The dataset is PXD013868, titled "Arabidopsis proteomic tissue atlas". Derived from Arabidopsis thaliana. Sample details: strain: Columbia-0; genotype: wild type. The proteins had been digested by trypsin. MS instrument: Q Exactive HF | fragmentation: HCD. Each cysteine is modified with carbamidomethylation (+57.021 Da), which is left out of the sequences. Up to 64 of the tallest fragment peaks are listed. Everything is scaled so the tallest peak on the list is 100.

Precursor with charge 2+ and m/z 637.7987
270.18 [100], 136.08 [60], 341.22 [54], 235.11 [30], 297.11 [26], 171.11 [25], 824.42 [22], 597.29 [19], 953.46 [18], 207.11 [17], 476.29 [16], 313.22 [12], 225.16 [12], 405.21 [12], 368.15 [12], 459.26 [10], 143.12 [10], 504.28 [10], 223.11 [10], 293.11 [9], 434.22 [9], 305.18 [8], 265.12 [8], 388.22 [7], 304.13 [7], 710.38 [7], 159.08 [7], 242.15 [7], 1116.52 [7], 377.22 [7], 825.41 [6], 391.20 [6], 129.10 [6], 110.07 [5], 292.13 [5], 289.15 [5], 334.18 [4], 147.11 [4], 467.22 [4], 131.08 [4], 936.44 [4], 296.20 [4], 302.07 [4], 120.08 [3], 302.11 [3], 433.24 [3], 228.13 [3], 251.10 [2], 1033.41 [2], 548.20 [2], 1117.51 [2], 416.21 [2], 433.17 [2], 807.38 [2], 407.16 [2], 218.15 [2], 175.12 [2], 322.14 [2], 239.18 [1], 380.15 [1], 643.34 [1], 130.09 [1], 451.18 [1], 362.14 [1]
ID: ASYENLYESAK, 99%
PTMs: none
Formula: C56H83N13O21
Calculated monoisotopic mass: 1273.5826 Da
Mass error: +0.2 ppm
Bonds covered: 9 of 10
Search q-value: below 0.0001
Neutral mass: 1273.583 Da
Order not shown by the fragments: A1-S2
Explained peaks: y(1) at 147.11, y(2) at 218.15, y(3) at 305.18, y(4) at 434.22, y(5) at 597.29, y(6) at 710.38, y(7) at 824.42, y(8) at 953.46, y(9) at 1116.52, b(2) at 159.08, b(3) at 322.14, b(4) at 451.18, y(1)-H2O at 129.10, y(1)-NH3 at 130.09, y(4)-H2O at 416.21, y(7)-NH3 at 807.38, y(8)-NH3 at 936.44, b(3)-H2O at 304.13, b(4)-H2O at 433.17, b(5)-NH3 at 548.20, a(2) at 131.08, internal-SYE-H2O at 362.14, internal-SYE at 380.15, internal-NLY at 391.20, internal-YEN at 407.16, imm. Y at 136.08